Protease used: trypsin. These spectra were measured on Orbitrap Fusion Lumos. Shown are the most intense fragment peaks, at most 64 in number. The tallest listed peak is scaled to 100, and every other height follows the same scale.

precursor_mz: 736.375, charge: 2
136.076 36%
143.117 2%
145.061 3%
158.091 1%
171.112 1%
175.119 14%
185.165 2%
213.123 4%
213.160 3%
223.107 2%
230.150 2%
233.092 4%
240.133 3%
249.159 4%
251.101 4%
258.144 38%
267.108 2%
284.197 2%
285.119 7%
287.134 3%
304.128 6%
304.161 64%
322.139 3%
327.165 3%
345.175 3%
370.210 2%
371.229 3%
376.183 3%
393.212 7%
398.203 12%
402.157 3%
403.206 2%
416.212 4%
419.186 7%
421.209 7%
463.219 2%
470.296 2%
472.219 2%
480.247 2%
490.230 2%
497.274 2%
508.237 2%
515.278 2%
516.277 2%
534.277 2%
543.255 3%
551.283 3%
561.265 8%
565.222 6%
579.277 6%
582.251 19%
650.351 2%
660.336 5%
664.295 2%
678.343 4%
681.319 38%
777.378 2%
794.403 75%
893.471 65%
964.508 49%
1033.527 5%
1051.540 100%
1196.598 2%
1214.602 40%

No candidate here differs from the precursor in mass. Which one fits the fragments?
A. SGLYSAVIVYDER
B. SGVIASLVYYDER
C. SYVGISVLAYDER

SGLYSAVIVYDER, labeled A. Matched b and y fragment ions: 16 for A, 6 for B and 5 for C.

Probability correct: 0.99
Matched peaks: imm(Y) (136.076) | int. GL-CO (143.117) | b2 (145.061) | y1-NH3 (158.091) | int. GL (171.112) | y1 (175.119) | int. VI-CO (185.165) | int. VI (213.160) | int. YS-CO (223.107) | a3 (230.150) | int. YS-H2O (233.092) | b3-H2O (240.133) | int. YS (251.101) | b3 (258.144) | int. AVI (284.197) | y2-NH3 (287.134) | int. YSA-H2O (304.128) | y2 (304.161) | int. YSA (322.139) | int. SAVI (371.229) | a4 (393.212) | y3-NH3 (402.157) | y3 (419.186) | b4 (421.209) | a5 (480.247) | b5-H2O (490.230) | b5 (508.237) | a6 (551.283) | b6-H2O (561.265) | y4-NH3 (565.222) | b6 (579.277) | y4 (582.251) | a7 (650.351) | b7-H2O (660.336) | y5-NH3 (664.295) | b7 (678.343) | y5 (681.319) | y6-NH3 (777.378) | y6 (794.403) | y7 (893.471) | y8 (964.508) | y9-H2O (1033.527) | y9 (1051.540) | y10-H2O (1196.598) | y10 (1214.602)